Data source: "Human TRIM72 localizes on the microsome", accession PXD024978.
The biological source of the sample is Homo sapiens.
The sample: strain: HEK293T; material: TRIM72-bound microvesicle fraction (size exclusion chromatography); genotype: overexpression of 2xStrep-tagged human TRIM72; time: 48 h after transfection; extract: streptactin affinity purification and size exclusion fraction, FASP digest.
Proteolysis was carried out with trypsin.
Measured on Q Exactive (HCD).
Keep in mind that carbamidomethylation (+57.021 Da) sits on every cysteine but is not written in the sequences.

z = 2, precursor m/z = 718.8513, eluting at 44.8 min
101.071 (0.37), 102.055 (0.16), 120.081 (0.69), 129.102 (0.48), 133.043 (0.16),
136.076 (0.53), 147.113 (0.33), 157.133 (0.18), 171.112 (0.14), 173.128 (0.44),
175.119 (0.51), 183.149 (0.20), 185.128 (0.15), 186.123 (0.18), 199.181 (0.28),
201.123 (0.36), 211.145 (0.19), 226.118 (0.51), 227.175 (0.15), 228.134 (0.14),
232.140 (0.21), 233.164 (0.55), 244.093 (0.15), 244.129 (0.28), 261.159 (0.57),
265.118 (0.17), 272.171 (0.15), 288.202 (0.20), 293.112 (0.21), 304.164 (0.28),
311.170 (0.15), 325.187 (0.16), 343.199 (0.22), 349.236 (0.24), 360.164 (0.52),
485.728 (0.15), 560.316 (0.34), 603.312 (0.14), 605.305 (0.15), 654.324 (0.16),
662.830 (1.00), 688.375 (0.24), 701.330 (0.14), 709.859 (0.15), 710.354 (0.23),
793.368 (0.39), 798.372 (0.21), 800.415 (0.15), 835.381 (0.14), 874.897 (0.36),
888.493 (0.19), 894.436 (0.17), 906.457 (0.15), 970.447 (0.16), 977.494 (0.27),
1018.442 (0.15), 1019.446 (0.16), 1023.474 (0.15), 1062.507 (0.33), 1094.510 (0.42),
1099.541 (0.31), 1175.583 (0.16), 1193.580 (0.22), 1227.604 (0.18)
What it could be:
1. DKVAELENSEFR (prob. 90%)
PTMs: none
Elemental formula: C61H97N17O23
Precursor error: -4.4 ppm
Bond coverage: 5 of 11
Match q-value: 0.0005
Protein: Lymphocyte function-associated antigen 3 (CD58, P19256)
Neutral mass: 1435.688 Da
Stretches of unproven order: D1-K2, L6-F11
Fragment annotation:
- imm(E), 102.06
- imm(F), 120.08
- y1, 175.12
- b2-H2O, 226.12
- b2, 244.13
- b3-H2O, 325.19
- b3, 343.20
- y7, 894.44
- y8, 1023.47
- y9, 1094.51
- y10, 1193.58